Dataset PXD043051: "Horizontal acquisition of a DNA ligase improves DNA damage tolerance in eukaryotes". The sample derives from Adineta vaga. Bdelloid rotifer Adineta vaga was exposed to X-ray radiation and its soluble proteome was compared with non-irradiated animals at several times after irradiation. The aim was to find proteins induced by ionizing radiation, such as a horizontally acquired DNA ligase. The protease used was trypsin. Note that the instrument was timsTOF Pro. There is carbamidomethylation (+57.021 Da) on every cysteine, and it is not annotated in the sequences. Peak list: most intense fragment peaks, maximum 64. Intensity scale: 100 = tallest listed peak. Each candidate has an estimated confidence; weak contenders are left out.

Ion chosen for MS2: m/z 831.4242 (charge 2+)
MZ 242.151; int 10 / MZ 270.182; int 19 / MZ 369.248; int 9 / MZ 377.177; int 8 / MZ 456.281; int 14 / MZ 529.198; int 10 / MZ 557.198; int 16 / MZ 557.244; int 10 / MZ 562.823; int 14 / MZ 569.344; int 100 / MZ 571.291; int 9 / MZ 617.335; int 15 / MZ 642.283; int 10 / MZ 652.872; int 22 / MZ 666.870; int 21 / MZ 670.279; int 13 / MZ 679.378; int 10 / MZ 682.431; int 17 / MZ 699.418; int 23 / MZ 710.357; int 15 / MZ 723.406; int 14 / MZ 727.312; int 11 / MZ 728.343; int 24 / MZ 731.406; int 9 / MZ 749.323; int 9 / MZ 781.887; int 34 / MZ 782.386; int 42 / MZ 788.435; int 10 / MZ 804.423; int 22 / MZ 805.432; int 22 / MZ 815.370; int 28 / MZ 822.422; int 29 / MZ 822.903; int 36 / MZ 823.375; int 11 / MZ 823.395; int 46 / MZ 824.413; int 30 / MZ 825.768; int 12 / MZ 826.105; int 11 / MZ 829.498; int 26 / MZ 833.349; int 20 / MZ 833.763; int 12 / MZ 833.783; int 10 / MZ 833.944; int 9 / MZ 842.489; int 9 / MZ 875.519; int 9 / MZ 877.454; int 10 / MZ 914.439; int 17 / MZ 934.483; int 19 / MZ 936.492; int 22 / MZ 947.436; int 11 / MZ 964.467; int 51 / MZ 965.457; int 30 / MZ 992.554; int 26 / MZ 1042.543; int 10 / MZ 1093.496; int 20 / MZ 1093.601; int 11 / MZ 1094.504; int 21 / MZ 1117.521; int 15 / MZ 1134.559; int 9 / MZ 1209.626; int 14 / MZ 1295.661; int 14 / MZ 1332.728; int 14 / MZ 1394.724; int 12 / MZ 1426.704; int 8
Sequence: VHCCLYFLPPSIR (high, 99%)
Formula: C76H116N20O18S2
Monoisotopic mass: 1660.8218 Da
Precursor error: +7.3 ppm
Matched intensity: 33%
Backbone bonds with an ion: 6 of 12
Observed mass: 1660.834 Da
Ions assigned: {"b4": 557.198, "y5": 569.344, "b5": 670.279, "y6": 682.431, "y12(2+)": 781.887, "y12(2+)+i": 782.386, "parent-H2O(2+)": 822.422, "parent-NH3(2+)": 822.903, "y7": 829.498, "b6": 833.349, "y8": 992.554, "b8": 1093.496, "b8+i": 1094.504}